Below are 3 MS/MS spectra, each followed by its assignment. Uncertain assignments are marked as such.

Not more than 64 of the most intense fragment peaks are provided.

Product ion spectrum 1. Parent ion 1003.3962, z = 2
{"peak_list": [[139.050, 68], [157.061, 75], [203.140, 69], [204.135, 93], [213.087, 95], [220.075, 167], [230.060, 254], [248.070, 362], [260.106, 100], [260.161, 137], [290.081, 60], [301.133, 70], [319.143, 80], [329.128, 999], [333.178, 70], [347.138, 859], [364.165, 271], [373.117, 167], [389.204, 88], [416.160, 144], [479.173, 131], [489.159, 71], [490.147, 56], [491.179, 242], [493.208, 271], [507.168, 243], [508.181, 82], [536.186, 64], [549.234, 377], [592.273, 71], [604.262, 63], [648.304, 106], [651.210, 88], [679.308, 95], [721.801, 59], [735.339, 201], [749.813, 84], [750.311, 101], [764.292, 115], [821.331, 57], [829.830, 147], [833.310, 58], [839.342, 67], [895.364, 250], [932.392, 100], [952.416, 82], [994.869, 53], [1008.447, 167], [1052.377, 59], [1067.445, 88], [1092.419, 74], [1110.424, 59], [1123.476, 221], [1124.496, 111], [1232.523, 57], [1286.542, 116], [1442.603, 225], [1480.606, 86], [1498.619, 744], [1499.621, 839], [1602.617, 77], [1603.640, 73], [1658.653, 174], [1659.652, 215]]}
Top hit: VSC[+57.0215]C[+57.0215]AHC[+57.0215]PNEPSTSPM[+15.9949]R, 40%
Annotated peaks: 329.128 b3-H2O, 347.138 b3, 1499.621 y13, 507.168 b4, 1659.652 y14, 479.173 a4, 750.311 y13(2+), 319.143 a3, 489.159 b4-H2O, 821.331 y14-H2O(2+), 994.869 p-NH3(2+)

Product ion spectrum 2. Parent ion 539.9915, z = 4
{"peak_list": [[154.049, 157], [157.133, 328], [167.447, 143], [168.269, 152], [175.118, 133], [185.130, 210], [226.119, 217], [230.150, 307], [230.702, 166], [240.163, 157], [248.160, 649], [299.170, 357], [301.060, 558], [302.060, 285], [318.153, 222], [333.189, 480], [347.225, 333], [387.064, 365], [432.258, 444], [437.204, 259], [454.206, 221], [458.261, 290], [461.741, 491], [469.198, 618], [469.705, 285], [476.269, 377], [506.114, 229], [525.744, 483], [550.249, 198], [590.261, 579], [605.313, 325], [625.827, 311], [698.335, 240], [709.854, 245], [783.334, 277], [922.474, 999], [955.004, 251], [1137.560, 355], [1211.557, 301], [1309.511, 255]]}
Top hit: SM[+15.9949]HNVTHNLEEDEEEVTK, 90%
Mods: oxidation on M2; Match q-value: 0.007; Order taken from the database: S1-N8, E11-E13, T17-K18
Annotated peaks: 248.160 y2, 469.198 b8(2+), 590.261 b10(2+), 525.744 b9(2+), 476.269 y4, 347.225 y3, 605.313 y5, 230.150 y2-H2O, 458.261 y4-H2O

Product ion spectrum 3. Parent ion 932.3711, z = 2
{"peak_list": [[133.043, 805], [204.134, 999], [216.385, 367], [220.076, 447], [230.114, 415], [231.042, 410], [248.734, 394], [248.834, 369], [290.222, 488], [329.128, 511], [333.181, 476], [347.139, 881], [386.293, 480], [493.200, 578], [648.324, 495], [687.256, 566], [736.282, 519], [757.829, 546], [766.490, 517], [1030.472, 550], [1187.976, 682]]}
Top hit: SQMEM[+15.9949]KPFEC[+57.0215]SEC[+57.0215]GK, 55%; else SQM[+15.9949]EMKPFEC[+57.0215]SEC[+57.0215]GK, 5%
Annotated peaks for the leading candidate: 204.134 y2, 347.139 b3, 133.043 imm(C(cam)), 493.200 y4, 329.128 b3-H2O

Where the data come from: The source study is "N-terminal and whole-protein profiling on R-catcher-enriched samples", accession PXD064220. Organism: Homo sapiens. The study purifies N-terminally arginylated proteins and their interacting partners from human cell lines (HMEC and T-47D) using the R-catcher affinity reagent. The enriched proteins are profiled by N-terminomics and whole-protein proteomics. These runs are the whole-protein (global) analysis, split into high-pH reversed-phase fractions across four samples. Sample details: material: cell line lysate, R-catcher-enriched proteins; treatment: R-catcher pull-down (N-terminal arginylation binder); extract: whole-protein tryptic digest, high-pH RPLC fractionated; fraction: high-pH fraction 05. The proteins underwent trypsin digestion. Precursors were fragmented using HCD; instrument: Q Exactive.